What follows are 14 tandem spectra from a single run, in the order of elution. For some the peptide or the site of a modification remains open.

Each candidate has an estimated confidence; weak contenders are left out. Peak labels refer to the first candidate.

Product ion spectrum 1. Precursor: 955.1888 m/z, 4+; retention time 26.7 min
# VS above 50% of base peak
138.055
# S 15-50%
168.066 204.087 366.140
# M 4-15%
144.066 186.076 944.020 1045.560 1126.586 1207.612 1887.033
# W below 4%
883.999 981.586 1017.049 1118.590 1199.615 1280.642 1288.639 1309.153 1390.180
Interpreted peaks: no ion series assigned
Likeliest peptide: none found

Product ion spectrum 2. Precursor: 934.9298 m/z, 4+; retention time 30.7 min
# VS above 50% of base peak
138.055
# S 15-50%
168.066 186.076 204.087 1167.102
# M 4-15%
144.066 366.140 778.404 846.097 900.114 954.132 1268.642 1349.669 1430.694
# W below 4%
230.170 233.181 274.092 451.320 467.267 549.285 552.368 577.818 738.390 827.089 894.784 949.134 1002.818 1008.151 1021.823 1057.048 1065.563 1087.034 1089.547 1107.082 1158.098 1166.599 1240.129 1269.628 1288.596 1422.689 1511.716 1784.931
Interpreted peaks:
451.32  y1 +K[+304.2071]
552.37  y2 +T
577.82  y7++
549.29  b2 +[+304.2071]-ED
138.06  HexNAc fragment oxonium
144.07  HexNAc fragment oxonium
168.07  HexNAc-2H2O oxonium
186.08  HexNAc-H2O oxonium
204.09  HexNAc oxonium
366.14  HexHexNAc oxonium
778.40  Y1+++
827.09  Y1+Fuc+++
846.10  Y2+++
894.78  Y2+Fuc+++
900.11  Y3+++
954.13  Y4+++
1008.15  Y5+++
1065.56  Y0++
1167.10  Y1++
1240.13  Y1+Fuc++
1268.64  Y2++
1349.67  Y3++
1430.69  Y4++
1511.72  Y5++
Likeliest peptide: [+304.2071]-EDALN[+1606.5867]ETRESETK[+304.2071]
ID confidence: fairly confident, 90%
Precursor error: -1.7 ppm; Protein's organism: Homo sapiens; Order taken from the database: E1-D2, A3-E6, T7-E11

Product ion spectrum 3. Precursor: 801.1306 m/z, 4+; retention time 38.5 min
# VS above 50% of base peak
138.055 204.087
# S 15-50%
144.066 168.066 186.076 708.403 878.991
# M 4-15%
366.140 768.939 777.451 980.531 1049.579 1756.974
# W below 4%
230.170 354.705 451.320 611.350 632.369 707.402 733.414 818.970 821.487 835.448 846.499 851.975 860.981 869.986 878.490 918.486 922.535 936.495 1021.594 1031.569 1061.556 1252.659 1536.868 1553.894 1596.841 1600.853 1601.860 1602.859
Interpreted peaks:
451.32  y1 +K[+304.2071]
611.35  y2 +C[+57.0215]
708.40  y3 +P
354.71  y3++
821.49  y4 +L
922.54  y5 +T
1021.59  y6 +V
632.37  b4
733.41  b5 +T
846.50  b6 +L
138.06  HexNAc fragment oxonium
144.07  HexNAc fragment oxonium
168.07  HexNAc-2H2O oxonium
186.08  HexNAc-H2O oxonium
204.09  HexNAc oxonium
366.14  HexHexNAc oxonium
777.45  Y0++
878.99  Y1++
980.53  Y2++
1061.56  Y3++
1553.89  Y0
1756.97  Y1
Likeliest peptide: [+304.2071]-GGNVTLPC[+57.0215]K[+304.2071] plus an N-glycan near 1648 Da; its composition is open
ID confidence: fairly confident, 90%

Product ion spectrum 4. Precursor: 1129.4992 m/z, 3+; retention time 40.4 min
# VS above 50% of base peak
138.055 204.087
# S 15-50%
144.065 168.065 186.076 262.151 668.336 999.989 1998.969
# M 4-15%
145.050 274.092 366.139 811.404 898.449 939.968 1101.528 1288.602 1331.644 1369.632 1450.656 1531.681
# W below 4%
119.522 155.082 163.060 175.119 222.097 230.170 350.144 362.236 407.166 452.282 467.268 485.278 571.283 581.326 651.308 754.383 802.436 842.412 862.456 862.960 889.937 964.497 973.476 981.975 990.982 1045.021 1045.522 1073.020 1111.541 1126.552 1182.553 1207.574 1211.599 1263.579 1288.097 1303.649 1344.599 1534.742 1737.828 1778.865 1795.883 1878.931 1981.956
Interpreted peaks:
175.12  y1 +R
262.15  y2 +S
571.28  y5 +PPD
668.34  y6 +P
973.48  y9 +TGF
1101.53  y10 +Q
452.28  b1 +[+304.2071]-F
581.33  b2 +E
1534.74  b11
651.31  y6-NH3
1111.54  b7-NH3
138.06  HexNAc fragment oxonium
144.07  HexNAc fragment oxonium
168.07  HexNAc-2H2O oxonium
186.08  HexNAc-H2O oxonium
204.09  HexNAc oxonium
366.14  HexHexNAc oxonium
898.45  Y0++
999.99  Y1++
1073.02  Y1+Fuc++
1182.55  Y3++
1263.58  Y4++
1795.88  Y0
1998.97  Y1
Likeliest peptide: [+304.2071]-FENQTGFPPPDSR plus an N-glycan near 1591 Da; its composition is open
ID confidence: fairly confident, 90%

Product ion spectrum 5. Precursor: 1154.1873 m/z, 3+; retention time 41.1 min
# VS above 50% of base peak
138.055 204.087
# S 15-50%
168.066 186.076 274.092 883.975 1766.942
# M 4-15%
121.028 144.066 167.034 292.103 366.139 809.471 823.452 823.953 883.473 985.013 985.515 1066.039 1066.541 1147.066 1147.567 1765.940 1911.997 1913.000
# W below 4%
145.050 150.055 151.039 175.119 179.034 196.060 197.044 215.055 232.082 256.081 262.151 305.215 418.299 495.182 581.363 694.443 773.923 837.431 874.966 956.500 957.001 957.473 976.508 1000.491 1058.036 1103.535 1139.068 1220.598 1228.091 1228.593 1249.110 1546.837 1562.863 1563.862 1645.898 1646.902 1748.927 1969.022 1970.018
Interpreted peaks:
175.12  y1 +R
418.30  b1 +[+304.2071]-L
581.36  b2 +Y
694.44  b3 +L
809.47  b4 +D
138.06  HexNAc fragment oxonium
144.07  HexNAc fragment oxonium
168.07  HexNAc-2H2O oxonium
186.08  HexNAc-H2O oxonium
204.09  HexNAc oxonium
274.09  NeuAc-H2O oxonium
292.10  NeuAc oxonium
366.14  HexHexNAc oxonium
883.47  Y1++
956.50  Y1+Fuc++
985.01  Y2++
1058.04  Y2+Fuc++
1066.04  Y3++
1147.07  Y4++
1228.09  Y5++
1562.86  Y0
1765.94  Y1
1912.00  Y1+Fuc
1969.02  Y2
305.22  tag ion
883.98  Y1++ M+1
957.00  Y1+Fuc++ M+1
985.52  Y2++ M+1
1066.54  Y3++ M+1
1147.57  Y4++ M+1
1563.86  Y0 M+1
1766.94  Y1 M+1
1913.00  Y1+Fuc M+1
1970.02  Y2 M+1
Likeliest peptide: [+304.2071]-LYLDHNN[+1897.6821]LTR
ID confidence: fairly confident, 90%
Precursor error: +1.2 ppm; Protein's organism: Homo sapiens; Order taken from the database: H5-T9

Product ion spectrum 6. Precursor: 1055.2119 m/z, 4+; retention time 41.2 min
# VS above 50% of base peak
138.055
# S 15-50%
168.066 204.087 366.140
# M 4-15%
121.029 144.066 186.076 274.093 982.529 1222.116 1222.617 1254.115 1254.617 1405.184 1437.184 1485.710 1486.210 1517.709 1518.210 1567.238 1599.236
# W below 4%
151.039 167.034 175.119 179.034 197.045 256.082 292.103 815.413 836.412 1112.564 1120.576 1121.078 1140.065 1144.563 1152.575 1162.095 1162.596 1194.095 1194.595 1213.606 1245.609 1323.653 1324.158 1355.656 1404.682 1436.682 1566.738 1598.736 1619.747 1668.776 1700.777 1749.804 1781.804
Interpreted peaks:
175.12  y1 +R
1162.60  y10
982.53  b6
1213.61  b8 +C[+57.0215]A
1144.56  y10-H2O
138.06  HexNAc fragment oxonium
144.07  HexNAc fragment oxonium
168.07  HexNAc-2H2O oxonium
186.08  HexNAc-H2O oxonium
204.09  HexNAc oxonium
274.09  NeuAc-H2O oxonium
292.10  NeuAc oxonium
366.14  HexHexNAc oxonium
836.41  Y1+++
1152.58  Y0++
1254.12  Y1++
1355.66  Y2++
1436.68  Y3++
1517.71  Y4++
1598.74  Y5++
1254.62  Y1++ M+1
1437.18  Y3++ M+1
1518.21  Y4++ M+1
1599.24  Y5++ M+1
Likeliest peptide: [+304.2071]-RGTFTDC[+57.0215]ALAN[+1913.6770]M[+15.9949]TEQIR
ID confidence: fairly confident, 90%
Precursor error: +2.2 ppm; Protein's organism: Homo sapiens; Order taken from the database: R1-D6, L9-I16

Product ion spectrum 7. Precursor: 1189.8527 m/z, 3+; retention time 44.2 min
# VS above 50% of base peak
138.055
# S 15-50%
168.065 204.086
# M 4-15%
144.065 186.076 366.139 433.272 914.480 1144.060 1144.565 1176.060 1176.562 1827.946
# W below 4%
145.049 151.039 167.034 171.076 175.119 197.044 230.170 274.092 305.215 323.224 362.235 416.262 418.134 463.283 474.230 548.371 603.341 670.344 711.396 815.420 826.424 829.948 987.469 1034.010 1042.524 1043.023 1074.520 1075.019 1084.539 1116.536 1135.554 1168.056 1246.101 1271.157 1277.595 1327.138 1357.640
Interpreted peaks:
175.12  y1 +R
416.26  y3 +QI
362.24  b1 +[+304.2071]-G
463.28  b2 +T
711.40  b4 +FT
826.42  b5 +D
1074.52  y9-NH3
1144.57  y10-H2O
138.06  HexNAc fragment oxonium
144.07  HexNAc fragment oxonium
168.07  HexNAc-2H2O oxonium
186.08  HexNAc-H2O oxonium
204.09  HexNAc oxonium
366.14  HexHexNAc oxonium
1176.06  Y1++
1277.60  Y2++
305.22  tag ion
1176.56  Y1++ M+1
Likeliest peptide: [+304.2071]-GTFTDC[+57.0215]ALAN[+1419.5022]M[+15.9949]TEQIR
ID confidence: fairly confident, 90%
Precursor error: +0.8 ppm; Protein's organism: Homo sapiens; Order taken from the database: F3-T4, C6-E13, Q14-I15

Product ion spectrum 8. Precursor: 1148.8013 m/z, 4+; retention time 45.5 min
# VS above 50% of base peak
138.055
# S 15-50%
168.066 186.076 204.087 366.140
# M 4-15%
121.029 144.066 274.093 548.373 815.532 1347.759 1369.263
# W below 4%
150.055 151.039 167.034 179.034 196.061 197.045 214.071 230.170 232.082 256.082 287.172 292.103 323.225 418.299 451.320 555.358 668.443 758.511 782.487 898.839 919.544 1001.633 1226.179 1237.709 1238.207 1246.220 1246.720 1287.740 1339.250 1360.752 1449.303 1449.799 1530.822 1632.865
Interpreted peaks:
451.32  y1 +K[+304.2071]
548.37  y2 +P
758.51  y4 +PL
815.53  y5 +G
1001.63  y7 +SV
418.30  b1 +[+304.2071]-L
555.36  b2 +H
668.44  b3 +I
782.49  b4 +N
919.54  b5 +H
138.06  HexNAc fragment oxonium
144.07  HexNAc fragment oxonium
168.07  HexNAc-2H2O oxonium
186.08  HexNAc-H2O oxonium
204.09  HexNAc oxonium
274.09  NeuAc-H2O oxonium
292.10  NeuAc oxonium
366.14  HexHexNAc oxonium
898.84  Y1+++
1246.22  Y0++
1347.76  Y1++
1449.30  Y2++
1246.72  Y0++ M+1
1449.80  Y2++ M+1
Likeliest peptide: [+304.2071]-LHINHNNLTESVGPLPK[+304.2071] plus an N-glycan near 2101 Da; its composition is open
ID confidence: fairly confident, 90%

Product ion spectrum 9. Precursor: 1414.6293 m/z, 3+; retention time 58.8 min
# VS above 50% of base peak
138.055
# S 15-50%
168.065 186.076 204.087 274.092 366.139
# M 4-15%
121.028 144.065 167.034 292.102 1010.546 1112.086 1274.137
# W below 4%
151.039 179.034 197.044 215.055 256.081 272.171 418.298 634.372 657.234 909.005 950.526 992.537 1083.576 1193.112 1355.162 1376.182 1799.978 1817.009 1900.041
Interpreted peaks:
272.17  y2 +PR
418.30  b1 +[+304.2071]-I
634.37  b3 +TD
138.06  HexNAc fragment oxonium
144.07  HexNAc fragment oxonium
168.07  HexNAc-2H2O oxonium
186.08  HexNAc-H2O oxonium
204.09  HexNAc oxonium
274.09  NeuAc-H2O oxonium
292.10  NeuAc oxonium
366.14  HexHexNAc oxonium
657.23  HexHexNAcNeuAc oxonium
909.01  Y0++
1010.55  Y1++
1083.58  Y1+Fuc++
1112.09  Y2++
1193.11  Y3++
1274.14  Y4++
1355.16  Y5++
1817.01  Y0
Likeliest peptide: [+304.2071]-ITDIEN[+2424.8671]GSLANIPR
ID confidence: fairly confident, 90%
Precursor error: -0.6 ppm; Protein's organism: Homo sapiens; Order taken from the database: T2-D3, I4-I12, P13-R14

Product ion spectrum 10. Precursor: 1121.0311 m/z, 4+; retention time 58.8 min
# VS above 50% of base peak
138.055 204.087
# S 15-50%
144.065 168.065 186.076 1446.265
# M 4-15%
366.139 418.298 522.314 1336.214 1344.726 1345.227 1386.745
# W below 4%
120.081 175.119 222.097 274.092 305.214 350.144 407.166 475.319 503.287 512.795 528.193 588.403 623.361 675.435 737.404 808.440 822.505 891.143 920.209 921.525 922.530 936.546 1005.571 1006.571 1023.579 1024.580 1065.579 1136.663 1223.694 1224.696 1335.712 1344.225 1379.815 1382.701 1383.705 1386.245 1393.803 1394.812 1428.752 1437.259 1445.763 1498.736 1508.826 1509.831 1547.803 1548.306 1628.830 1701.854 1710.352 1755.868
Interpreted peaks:
175.12  y1 +R
522.31  y4 +PHL
623.36  y5 +T
737.40  y6 +N
808.44  y7 +A
921.53  y8 +L
1065.58  y10 +GS
418.30  b1 +[+304.2071]-L
475.32  b2 +G
588.40  b3 +L
675.44  b4 +S
822.51  b5 +F
936.55  b6 +N
1023.58  b7 +S
1136.66  b8 +I
1223.69  b9 +S
1393.80  b11 +AV
1508.83  b12 +D
1005.57  b7-H2O
138.06  HexNAc fragment oxonium
144.07  HexNAc fragment oxonium
168.07  HexNAc-2H2O oxonium
186.08  HexNAc-H2O oxonium
204.09  HexNAc oxonium
366.14  HexHexNAc oxonium
528.19  Hex2HexNAc oxonium
1344.23  Y0++
1445.76  Y1++
120.08  imm(F)
305.21  tag ion
922.53  y8 M+1
1006.57  b7-H2O M+1
1024.58  b7 M+1
1224.70  b9 M+1
1344.73  Y0++ M+1
1345.23  Y0++ M+2
1509.83  b12 M+1
Likeliest peptide: [+304.2071]-LGLSFNSISAVDNGSLANTPHLR, glycosylated (about 1794 Da of glycan, composition uncertain)
ID confidence: fairly confident, 90%

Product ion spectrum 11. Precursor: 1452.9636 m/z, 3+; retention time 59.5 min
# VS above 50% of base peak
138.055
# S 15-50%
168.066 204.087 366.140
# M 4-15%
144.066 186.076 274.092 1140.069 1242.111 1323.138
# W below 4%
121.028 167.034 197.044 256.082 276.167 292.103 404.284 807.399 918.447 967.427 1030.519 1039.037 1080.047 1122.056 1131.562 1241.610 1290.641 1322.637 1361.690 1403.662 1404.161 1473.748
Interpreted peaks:
276.17  y2 +TR
404.28  b1 +[+304.2071]-V
807.40  b4 +C[+57.0215]QD
967.43  b5 +C[+57.0215]
1290.64  b8 +PLL
1361.69  b9 +A
138.06  HexNAc fragment oxonium
144.07  HexNAc fragment oxonium
168.07  HexNAc-2H2O oxonium
186.08  HexNAc-H2O oxonium
204.09  HexNAc oxonium
274.09  NeuAc-H2O oxonium
292.10  NeuAc oxonium
366.14  HexHexNAc oxonium
1140.07  Y1++
1241.61  Y2++
1322.64  Y3++
1403.66  Y4++
1242.11  Y2++ M+1
1323.14  Y3++ M+1
1404.16  Y4++ M+1
Likeliest peptide: [+304.2071]-VC[+57.0215]QDC[+57.0215]PLLAPLN[+2278.8092]DTR as its M+2 isotope
ID confidence: fairly confident, 90%
Protein's organism: Homo sapiens; Order taken from the database: C2-D4, P6-L8, P10-D13, T14-R15

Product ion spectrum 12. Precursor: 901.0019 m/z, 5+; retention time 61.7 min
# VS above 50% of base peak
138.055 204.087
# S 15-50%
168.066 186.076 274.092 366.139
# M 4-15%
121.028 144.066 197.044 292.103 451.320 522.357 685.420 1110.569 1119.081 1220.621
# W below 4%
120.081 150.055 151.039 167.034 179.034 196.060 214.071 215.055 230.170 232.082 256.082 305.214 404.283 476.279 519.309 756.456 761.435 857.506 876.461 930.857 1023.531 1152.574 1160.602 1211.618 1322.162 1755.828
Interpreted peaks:
451.32  y1 +K[+304.2071]
522.36  y2 +A
685.42  y3 +Y
756.46  y4 +A
857.51  y5 +T
404.28  b1 +[+304.2071]-V
519.31  b2 +D
761.44  b4 +LE
876.46  b5 +D
1023.53  b6 +F
1152.57  b7 +E
138.06  HexNAc fragment oxonium
144.07  HexNAc fragment oxonium
168.07  HexNAc-2H2O oxonium
186.08  HexNAc-H2O oxonium
204.09  HexNAc oxonium
366.14  HexHexNAc oxonium
1119.08  Y0++
1220.62  Y1++
1322.16  Y2++
120.08  imm(F)
305.21  tag ion
Likeliest peptide: [+304.2071]-VDLEDFENNTAYAK[+304.2071] plus an N-glycan near 2264 Da; its composition is open
ID confidence: fairly confident, 90%

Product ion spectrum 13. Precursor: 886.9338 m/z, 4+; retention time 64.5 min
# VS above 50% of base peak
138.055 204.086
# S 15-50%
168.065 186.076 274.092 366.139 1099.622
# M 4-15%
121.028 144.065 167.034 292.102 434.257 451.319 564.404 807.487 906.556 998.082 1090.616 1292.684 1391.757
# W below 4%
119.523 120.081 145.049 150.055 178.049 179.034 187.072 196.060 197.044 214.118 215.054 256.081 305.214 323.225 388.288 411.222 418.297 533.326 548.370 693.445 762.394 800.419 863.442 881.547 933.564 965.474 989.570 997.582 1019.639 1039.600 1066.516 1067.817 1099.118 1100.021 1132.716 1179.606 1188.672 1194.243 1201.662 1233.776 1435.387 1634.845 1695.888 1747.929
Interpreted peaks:
451.32  y1 +K[+304.2071]
564.40  y2 +L
693.45  y3 +E
807.49  y4 +N
906.56  y5 +V
1019.64  y6 +L
1132.72  y7 +L
1233.78  y8 +T
434.26  b1 +[+304.2071]-E
533.33  b2 +V
762.39  b4 +ND
863.44  b5 +T
1188.67  b8 +LLV
138.06  HexNAc fragment oxonium
144.07  HexNAc fragment oxonium
168.07  HexNAc-2H2O oxonium
186.08  HexNAc-H2O oxonium
204.09  HexNAc oxonium
274.09  NeuAc-H2O oxonium
292.10  NeuAc oxonium
366.14  HexHexNAc oxonium
998.08  Y0++
1099.62  Y1++
214.12  internal VN
305.21  tag ion
Likeliest peptide: [+304.2071]-EVN[+1548.5448]DTLLVNELK[+304.2071] as its M+1 isotope
ID confidence: fairly confident, 90%
Protein's organism: Homo sapiens; Order taken from the database: N3-D4

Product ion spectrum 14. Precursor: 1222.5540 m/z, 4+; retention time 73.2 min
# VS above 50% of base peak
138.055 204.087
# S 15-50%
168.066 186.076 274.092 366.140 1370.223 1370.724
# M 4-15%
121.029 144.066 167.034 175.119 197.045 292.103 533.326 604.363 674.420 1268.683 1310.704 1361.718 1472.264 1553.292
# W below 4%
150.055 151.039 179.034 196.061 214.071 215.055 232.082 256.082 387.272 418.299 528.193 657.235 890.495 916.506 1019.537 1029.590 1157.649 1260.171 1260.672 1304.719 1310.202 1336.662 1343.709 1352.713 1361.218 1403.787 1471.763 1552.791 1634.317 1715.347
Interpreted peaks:
175.12  y1 +R
387.27  y3 +LV
674.42  y6 +STV
890.50  y8 +TD
1019.54  y9 +E
418.30  b1 +[+304.2071]-L
533.33  b2 +D
604.36  b3 +A
916.51  b6 +PTN
1029.59  b7 +L
1157.65  b8 +Q
1304.72  b9 +F
1403.79  b10 +V
1361.72  y12-H2O
138.06  HexNAc fragment oxonium
144.07  HexNAc fragment oxonium
168.07  HexNAc-2H2O oxonium
186.08  HexNAc-H2O oxonium
204.09  HexNAc oxonium
366.14  HexHexNAc oxonium
528.19  Hex2HexNAc oxonium
1268.68  Y0++
1370.22  Y1++
1471.76  Y2++
1552.79  Y3++
1370.72  Y1++ M+1
1472.26  Y2++ M+1
1553.29  Y3++ M+1
Likeliest peptide: [+304.2071]-LDAPTNLQFVNETDSTVLVR with an N-glycan of about 2351 Da, composition not settled
ID confidence: fairly confident, 90%

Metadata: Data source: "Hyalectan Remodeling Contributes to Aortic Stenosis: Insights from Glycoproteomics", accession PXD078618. Source species: Homo sapiens. Cleavage enzyme: trypsin. Fragmentation: HCD; instrument: Orbitrap Ascend.